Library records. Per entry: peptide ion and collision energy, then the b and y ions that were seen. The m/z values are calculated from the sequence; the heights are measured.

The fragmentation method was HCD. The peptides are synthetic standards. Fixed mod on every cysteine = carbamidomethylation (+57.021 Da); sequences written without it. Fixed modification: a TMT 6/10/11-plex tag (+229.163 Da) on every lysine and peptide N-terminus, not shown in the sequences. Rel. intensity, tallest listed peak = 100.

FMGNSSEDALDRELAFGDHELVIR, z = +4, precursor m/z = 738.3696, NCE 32
175.12 25 y1+
288.20 6 y2+
377.24 6 b1+
383.73 62 y6++
387.27 19 y3+
441.25 12 y7++
469.76 19 y8++
500.36 56 y4+
508.28 12 b2+
518.95 25 y13+++
543.29 19 y9++
565.30 12 b3+
578.81 6 y10++
618.67 56 y16+++
629.40 62 y5+
657.01 12 y17+++
679.34 25 b4+
700.02 6 y18+++
766.38 6 b5+
766.46 19 y6+
774.69 25 b19+++
777.92 6 y13++
817.71 44 b20+++
835.44 12 y14++
841.39 25 b13++
853.41 12 b6+
855.40 19 b21+++
858.75 6 y23+++
881.48 6 y7+
888.43 12 b22+++
891.98 12 y15++
897.93 31 b14++
927.50 19 y16++
933.45 69 b15++
938.51 25 y8+
982.45 6 b7+
985.01 25 y17++
1006.98 19 b16++
1035.49 12 b17++
1049.53 19 y18++
1085.57 12 y9+
1093.01 100 b18++
1097.48 25 b8+
1396.63 6 b11+

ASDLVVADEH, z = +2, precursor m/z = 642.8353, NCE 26
156.08 100 y1+
285.12 35 y2+
301.21 4 b1+
388.24 2 b2+
400.15 19 y3+
471.18 20 y4+
503.27 18 b3+
570.25 10 y5+
616.35 16 b4+
669.32 1 y6+
715.42 38 b5+
782.40 4 y7+
814.49 22 b6+
885.52 10 b7+
1000.55 30 b8+
1129.59 31 b9+

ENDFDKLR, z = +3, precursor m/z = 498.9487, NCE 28
175.12 12 y1+
288.20 1 y2+
323.23 42 y3++
359.21 3 b1+
380.75 2 y4++
454.28 100 y5++
473.26 2 b2+
568.82 6 y7++
588.28 50 b3+
604.32 15 b6++
660.86 18 b7++
850.38 12 b5+

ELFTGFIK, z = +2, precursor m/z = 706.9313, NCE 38
359.21 100 b1+
376.28 67 y1+
472.30 49 b2+
489.36 30 y2+
619.37 30 b3+
636.43 11 y3+
693.45 30 y4+
720.41 16 b4+
777.43 15 b5+
794.50 23 y5+
924.50 12 b6+
941.57 10 y6+
1037.59 4 b7+
1054.65 8 y7+

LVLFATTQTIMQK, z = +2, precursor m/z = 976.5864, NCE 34
343.25 76 b1+
376.28 47 y1+
442.32 100 b2+
504.33 33 y2+
555.41 89 b3+
635.37 49 y3+
702.48 65 b4+
748.46 15 y4+
773.51 48 b5+
849.51 30 y5+
874.56 27 b6+
977.57 31 y6+
1078.61 21 y7+
1103.67 11 b8+
1179.66 33 y8+
1204.71 15 b9+
1250.70 45 y9+
1397.77 38 y10+
1448.84 7 b11+
1510.85 32 y11+
1576.90 9 b12+
1609.92 17 y12+

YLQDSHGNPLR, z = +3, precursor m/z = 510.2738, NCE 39
175.12 47 y1+
288.20 3 y2+
347.19 37 y6++
385.26 31 y3+
390.71 13 y7++
393.23 46 b1+
448.22 2 y8++
487.25 7 b6++
499.30 17 y4+
506.32 36 b2+
515.76 9 b7++
556.32 100 y5+
568.79 2 y10++
572.78 15 b8++
621.31 2 b9++
634.38 13 b3+
693.38 12 y6+
749.40 51 b4+
780.41 6 y7+
836.44 19 b5+
895.44 5 y8+
1023.50 2 y9+
1136.58 1 y10+

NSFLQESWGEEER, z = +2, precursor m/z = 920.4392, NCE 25
175.12 73 y1+
304.16 100 y2+
344.21 60 b1+
431.25 35 b2+
433.20 44 y3+
578.31 57 b3+
619.27 27 y5+
691.40 60 b4+
805.35 30 y6+
819.46 52 b5+
892.38 84 y7+
948.50 95 b6+
1021.42 43 y8+
1035.53 46 b7+
1149.48 55 y9+
1262.56 47 y10+
1407.67 41 b10+
1409.63 42 y11+
1496.67 43 y12+
1536.72 61 b11+
1665.76 37 b12+

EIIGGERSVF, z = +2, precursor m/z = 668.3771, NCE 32
166.09 22 y1+
265.15 11 y2+
359.21 68 b1+
472.30 42 b2+
492.79 61 b7++
508.29 25 y4+
536.30 35 b8++
585.38 50 b3+
585.84 48 b9++
642.40 20 b4+
699.42 17 b5+
751.37 42 y7+
828.47 40 b6+
864.46 100 y8+
977.54 66 y9+

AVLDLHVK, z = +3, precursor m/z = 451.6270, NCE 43
301.21 29 b1+
306.71 15 y3++
376.28 60 y1+
400.28 35 b2+
475.34 65 y2+
513.36 15 b3+
612.40 6 y3+
628.39 100 b4+
741.47 10 b5+

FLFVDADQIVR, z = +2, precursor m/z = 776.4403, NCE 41
175.12 59 y1+
274.19 12 y2+
377.24 78 b1+
387.27 8 y3+
490.32 53 b2+
515.33 100 y4+
630.36 6 y5+
637.39 60 b3+
701.39 81 y6+
736.46 25 b4+
816.42 10 y7+
851.49 55 b5+
915.49 10 y8+
922.52 10 b6+
1037.55 38 b7+
1062.56 17 y9+
1165.61 14 b8+
1175.64 17 y10+